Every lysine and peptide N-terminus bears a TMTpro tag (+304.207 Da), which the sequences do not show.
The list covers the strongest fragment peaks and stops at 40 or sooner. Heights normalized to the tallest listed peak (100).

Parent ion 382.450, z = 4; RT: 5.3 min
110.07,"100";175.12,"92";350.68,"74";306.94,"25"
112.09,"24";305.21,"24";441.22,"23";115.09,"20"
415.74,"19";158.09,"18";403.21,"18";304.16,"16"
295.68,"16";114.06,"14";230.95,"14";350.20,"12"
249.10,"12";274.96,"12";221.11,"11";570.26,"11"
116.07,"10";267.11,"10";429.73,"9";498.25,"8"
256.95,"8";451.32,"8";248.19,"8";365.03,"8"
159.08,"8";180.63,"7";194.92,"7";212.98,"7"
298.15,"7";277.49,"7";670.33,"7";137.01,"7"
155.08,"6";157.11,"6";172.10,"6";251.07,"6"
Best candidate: ERMHVEHER [99%]
Formula: C57[13C]7H104N20[15N]2O19S; Source protein: Scaffold attachment factor B1 (SAFB, Q15424); Location: 672-680; Observed mass: 1525.771 Da
Fragment ions: [(110.07, "imm(H)"), (112.09, "imm(R-NH3)"), (157.11, "y1-H2O"), (158.09, "y1-NH3"), (175.12, "y1"), (221.11, "y3^2+"), (249.10, "internal-EH-H2O"), (267.11, "internal-EH"), (295.68, "b2^2+"), (304.16, "y2"), (305.21, "intact tag"), (429.73, "b4^2+"), (441.22, "y3"), (570.26, "y4")]

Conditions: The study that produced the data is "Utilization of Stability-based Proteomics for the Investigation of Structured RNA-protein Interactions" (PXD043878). Origin (species): Homo sapiens. Sample details: strain: LNCaP; material: nuclear lysate. Peptides were produced with trypsin as the protease. Measured on Orbitrap Exploris 480 (HCD).